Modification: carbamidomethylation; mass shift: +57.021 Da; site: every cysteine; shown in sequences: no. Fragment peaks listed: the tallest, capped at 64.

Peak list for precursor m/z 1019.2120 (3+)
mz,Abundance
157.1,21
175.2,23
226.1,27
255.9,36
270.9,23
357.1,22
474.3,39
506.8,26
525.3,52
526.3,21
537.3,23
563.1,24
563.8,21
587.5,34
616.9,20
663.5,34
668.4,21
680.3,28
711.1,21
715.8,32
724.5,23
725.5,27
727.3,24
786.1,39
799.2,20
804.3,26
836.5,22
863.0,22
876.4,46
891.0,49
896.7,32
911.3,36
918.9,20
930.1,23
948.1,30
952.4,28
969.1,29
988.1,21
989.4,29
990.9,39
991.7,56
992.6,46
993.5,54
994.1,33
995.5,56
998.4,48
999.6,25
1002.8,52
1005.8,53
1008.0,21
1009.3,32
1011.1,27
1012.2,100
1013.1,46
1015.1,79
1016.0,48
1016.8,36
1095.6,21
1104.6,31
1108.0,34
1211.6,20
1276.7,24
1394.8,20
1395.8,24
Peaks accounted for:
157.1 b(1)
175.2 y(1)
357.1 b(3)
474.3 y(4)
525.3 b(4)-H2O
526.3 b(4)-H2O+i
587.5 y(5)
876.4 y(8)
988.1 y(19)²⁺
991.7 y(9)
1104.6 y(10)
1276.7 y(12)
1394.8 b(12)
Candidate peptides:
1. [Carbamyl]-LVTWAPTRLEAIDAQATALDAFAIEGIR (0.40)
Neutral mass: 3054.614 Da

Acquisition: The sample was prepared from Methylorubrum extorquens PA1. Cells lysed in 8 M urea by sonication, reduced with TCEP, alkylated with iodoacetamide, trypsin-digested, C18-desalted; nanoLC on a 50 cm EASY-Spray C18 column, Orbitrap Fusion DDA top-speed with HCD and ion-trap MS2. The sample: strain: PA1; material: bacterial cells. Digest: trypsin. Mass spectrometer Orbitrap Fusion, fragmentation HCD. Fragment masses are of low resolution, good to about 0.5 m/z.